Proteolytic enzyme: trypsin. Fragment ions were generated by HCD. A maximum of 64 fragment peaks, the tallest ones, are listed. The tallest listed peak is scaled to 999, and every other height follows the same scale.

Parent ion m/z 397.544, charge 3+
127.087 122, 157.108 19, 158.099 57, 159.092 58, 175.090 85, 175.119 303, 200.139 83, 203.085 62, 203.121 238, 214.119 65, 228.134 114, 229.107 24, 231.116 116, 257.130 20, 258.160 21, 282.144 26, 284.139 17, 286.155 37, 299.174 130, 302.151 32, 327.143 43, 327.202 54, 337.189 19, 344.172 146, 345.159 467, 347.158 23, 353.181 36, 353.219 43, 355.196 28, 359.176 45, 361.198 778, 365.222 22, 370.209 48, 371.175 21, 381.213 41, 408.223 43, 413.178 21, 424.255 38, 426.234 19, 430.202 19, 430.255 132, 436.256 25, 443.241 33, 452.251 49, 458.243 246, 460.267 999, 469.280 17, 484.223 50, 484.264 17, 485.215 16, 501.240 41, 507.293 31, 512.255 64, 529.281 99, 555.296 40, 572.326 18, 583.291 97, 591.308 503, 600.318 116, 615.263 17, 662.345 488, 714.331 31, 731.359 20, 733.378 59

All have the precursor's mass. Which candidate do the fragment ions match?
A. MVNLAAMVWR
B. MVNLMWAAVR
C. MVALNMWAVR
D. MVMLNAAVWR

Option A: MVNLAAMVWR.

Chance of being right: 0.99
Labelled peaks: 157.108 y1-18, 159.092 imm W, 175.090 int AM-28, 175.119 y1, 200.139 int NL-28, 203.085 int AM, 203.121 a2, 214.119 int VN, 228.134 int NL, 231.116 b2, 258.160 int VW-28, 286.155 int VW, 299.174 int NLA, 302.151 int AMV, 327.202 int VNL, 344.172 y2-17, 345.159 b3, 361.198 y2, 370.209 int NLAA, 443.241 y3-17, 458.243 b4, 460.267 y3, 512.255 b5-17, 529.281 b5, 572.326 a6, 583.291 b6-17, 591.308 y4, 600.318 b6, 662.345 y5, 714.331 b7-17, 731.359 b7, 733.378 y6